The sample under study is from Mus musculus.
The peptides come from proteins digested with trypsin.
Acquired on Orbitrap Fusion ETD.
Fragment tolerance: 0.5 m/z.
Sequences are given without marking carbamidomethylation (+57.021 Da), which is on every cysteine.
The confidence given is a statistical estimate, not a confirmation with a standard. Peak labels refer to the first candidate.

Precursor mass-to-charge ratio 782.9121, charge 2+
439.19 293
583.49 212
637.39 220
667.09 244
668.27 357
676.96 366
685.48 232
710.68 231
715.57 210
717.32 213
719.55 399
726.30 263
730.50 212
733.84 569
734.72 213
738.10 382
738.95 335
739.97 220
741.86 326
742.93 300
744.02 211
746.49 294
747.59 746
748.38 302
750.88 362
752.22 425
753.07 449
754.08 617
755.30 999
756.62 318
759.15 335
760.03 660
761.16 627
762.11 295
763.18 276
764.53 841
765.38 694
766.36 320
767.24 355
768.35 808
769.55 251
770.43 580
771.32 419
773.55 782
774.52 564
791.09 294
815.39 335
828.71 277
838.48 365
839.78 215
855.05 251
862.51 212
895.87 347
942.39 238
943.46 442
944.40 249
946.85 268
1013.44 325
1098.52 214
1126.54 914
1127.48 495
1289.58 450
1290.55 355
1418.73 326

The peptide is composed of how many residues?
13 residues long.

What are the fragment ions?
439.19 → y3+
676.96 → y11++
942.39 → b8+
1013.44 → b9+
1126.54 → b10+
1289.58 → b11+
1418.73 → b12+
1127.48 → b10+ iso1
1290.55 → b11+ iso1

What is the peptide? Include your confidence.
VLMVDRNNAIYEK - 99%